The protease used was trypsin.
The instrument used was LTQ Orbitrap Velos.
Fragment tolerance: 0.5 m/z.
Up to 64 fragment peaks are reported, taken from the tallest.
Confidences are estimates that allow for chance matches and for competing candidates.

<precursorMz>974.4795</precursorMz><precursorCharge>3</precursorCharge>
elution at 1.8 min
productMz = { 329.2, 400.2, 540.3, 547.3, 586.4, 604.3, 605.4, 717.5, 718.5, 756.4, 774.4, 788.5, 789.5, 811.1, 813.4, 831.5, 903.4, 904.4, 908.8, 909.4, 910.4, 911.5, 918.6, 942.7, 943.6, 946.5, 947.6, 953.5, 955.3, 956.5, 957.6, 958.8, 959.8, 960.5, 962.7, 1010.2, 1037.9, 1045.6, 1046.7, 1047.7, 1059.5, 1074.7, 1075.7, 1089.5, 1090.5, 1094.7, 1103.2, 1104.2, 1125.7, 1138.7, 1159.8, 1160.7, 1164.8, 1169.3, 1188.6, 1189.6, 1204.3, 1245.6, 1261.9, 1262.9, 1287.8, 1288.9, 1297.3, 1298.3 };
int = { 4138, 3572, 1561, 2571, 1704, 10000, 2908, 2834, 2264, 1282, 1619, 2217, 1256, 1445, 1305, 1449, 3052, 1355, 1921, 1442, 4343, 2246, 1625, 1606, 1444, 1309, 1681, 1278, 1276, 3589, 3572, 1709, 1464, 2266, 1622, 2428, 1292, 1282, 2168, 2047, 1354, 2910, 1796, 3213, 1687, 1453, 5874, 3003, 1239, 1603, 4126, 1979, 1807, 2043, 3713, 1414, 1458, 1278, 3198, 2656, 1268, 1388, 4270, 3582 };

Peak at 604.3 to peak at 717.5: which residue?
It works out to 113.2, which fits leucine or isoleucine (L/I) (residue mass 113.1).

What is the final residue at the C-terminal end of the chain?
Arginine (R).

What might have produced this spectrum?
{"VWSAAASTGEEPYSIAITLADALGM(+15.99)APGR": "confident, 99%"}

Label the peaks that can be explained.
329.2 [y3] | 400.2 [y4] | 547.3 [y5] | 586.4 [b6] | 604.3 [y6] | 605.4 [y6 isotope] | 717.5 [y7] | 756.4 [b8-H2O] | 774.4 [b8] | 788.5 [y8] | 789.5 [y8 isotope] | 811.1 [b16 2+] | 813.4 [b9-H2O] | 831.5 [b9] | 903.4 [y9] | 904.4 [y9 isotope] | 960.5 [b10] | 1010.2 [b20 2+] | 1074.7 [y21 2+] | 1089.5 [b11] | 1090.5 [b11 isotope] | 1103.2 [b22 2+] | 1159.8 [b23 2+] | 1188.6 [y12] | 1189.6 [y12 isotope] | 1204.3 [y24 2+] | 1261.9 [b25 2+] | 1297.3 [b26 2+]

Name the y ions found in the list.
y3, y4, y5, y6, y7, y8, y9, y12, y21 and y24.